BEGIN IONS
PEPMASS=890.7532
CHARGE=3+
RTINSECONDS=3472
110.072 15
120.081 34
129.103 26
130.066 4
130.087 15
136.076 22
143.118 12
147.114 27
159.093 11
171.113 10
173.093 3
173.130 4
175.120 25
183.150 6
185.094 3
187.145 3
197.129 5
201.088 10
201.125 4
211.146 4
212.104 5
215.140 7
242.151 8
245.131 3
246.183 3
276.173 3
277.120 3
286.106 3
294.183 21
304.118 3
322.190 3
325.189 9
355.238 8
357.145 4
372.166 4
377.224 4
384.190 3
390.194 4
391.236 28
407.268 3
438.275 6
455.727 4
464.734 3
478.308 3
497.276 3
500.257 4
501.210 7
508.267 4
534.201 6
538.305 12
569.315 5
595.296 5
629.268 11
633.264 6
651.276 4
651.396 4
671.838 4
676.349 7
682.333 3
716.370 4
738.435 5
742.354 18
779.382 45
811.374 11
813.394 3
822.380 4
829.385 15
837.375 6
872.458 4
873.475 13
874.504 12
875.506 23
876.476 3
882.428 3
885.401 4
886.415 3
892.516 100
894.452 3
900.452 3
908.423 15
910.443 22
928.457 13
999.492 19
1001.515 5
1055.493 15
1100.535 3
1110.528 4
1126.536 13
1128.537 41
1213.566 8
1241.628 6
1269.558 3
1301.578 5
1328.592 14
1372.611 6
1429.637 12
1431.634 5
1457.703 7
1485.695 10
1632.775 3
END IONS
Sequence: AYHEQLSVAEITN(deam)SAFEPSSMMVK
Probability: 99%
Bonds covered: 21 of 23; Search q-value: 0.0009; Observed mass: 2669.238 Da; Order not fixed by the main ion series: A1-H3
Peak annotations: 110.072 -> imm(H), 120.081 -> imm(F), 129.103 -> y1-H2O, 130.087 -> y1-NH3, 136.076 -> imm(Y), 143.118 -> int(VA-CO), 147.114 -> y1, 171.113 -> int(VA), 173.093 -> int(AE-CO), 173.130 -> int(LS-CO), 185.094 -> int(PS), 187.145 -> int(IT-CO), 197.129 -> int(IT-H2O), 201.088 -> int(AE), 201.125 -> int(LS), 215.140 -> int(IT), 242.151 -> int(QL), 246.183 -> y2, 277.120 -> int(FE), 286.106 -> int(TN(deam)S-H2O), 304.118 -> int(TN(deam)S), 372.166 -> b3, 377.224 -> y3, 390.194 -> y7++, 455.727 -> b8-H2O++, 464.734 -> b8++, 500.257 -> b9++, 501.210 -> b4, 508.267 -> y4, 595.296 -> y5, 629.268 -> b5, 671.838 -> b12++, 682.333 -> y6, 742.354 -> b6, 779.382 -> y7, 811.374 -> b7-H2O, 829.385 -> b7, 908.423 -> y8, 910.443 -> b8-H2O, 928.457 -> b8, 999.492 -> b9, 1055.493 -> y9, 1100.535 -> a10, 1110.528 -> b10-H2O, 1126.536 -> y10, 1128.537 -> b10, 1213.566 -> y11, 1241.628 -> b11, 1328.592 -> y12, 1429.637 -> y13, 1457.703 -> b13

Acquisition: The enzyme used for digestion was trypsin. MS/MS fragmentation: HCD.